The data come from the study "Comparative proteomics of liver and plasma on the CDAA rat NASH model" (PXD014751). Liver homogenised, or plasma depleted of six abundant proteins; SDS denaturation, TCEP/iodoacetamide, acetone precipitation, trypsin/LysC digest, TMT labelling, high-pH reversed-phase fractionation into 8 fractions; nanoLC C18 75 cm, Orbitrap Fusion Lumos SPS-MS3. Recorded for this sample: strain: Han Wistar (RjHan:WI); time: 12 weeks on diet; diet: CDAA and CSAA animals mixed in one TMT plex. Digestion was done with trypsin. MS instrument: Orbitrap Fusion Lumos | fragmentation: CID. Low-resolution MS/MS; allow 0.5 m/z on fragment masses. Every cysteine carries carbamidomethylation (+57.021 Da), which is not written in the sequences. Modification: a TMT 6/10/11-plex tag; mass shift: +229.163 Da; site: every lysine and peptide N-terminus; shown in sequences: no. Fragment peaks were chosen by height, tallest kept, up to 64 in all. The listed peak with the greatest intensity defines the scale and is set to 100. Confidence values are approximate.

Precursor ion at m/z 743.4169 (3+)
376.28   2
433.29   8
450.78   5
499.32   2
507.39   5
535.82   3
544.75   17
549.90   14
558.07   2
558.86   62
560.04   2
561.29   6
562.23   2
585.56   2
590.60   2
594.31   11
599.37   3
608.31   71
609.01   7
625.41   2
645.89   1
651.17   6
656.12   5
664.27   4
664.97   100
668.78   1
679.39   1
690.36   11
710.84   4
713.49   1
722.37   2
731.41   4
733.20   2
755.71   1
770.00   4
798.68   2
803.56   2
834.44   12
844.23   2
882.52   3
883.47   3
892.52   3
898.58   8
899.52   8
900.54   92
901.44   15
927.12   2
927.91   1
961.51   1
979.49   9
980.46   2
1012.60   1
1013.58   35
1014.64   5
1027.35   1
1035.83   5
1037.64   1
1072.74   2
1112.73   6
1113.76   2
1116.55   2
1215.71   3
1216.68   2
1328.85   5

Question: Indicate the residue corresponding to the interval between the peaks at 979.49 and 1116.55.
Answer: Gap: 137.06 | Match: histidine (H) | Residue mass: 137.06

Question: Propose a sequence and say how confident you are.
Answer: GSIFNSGSHVLPLEQGK, 99%

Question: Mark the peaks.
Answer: {"y2": 433.29, "y6^2+": 450.78, "y7^2+": 507.39, "b9-H2O^2+": 549.90, "b9^2+": 558.86, "y3": 561.29, "y3 isotope": 562.23, "b10-H2O^2+": 599.37, "b10^2+": 608.31, "y9^2+": 625.41, "b11^2+": 664.97, "y4": 690.36, "b5-NH3": 731.41, "b13^2+": 770.00, "y5": 803.56, "b14^2+": 834.44, "y6-H2O": 882.52, "y6-NH3": 883.47, "b7": 892.52, "b15^2+": 898.58, "y6": 900.54, "y6 isotope": 901.44, "b8": 979.49, "b8 isotope": 980.46, "y7": 1013.58, "y7 isotope": 1014.64, "y8": 1112.73, "y8 isotope": 1113.76, "b9": 1116.55, "b10": 1215.71, "b10 isotope": 1216.68, "b11": 1328.85}

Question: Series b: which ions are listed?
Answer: b7, b8, b9, b10, b11, b13, b14 and b15.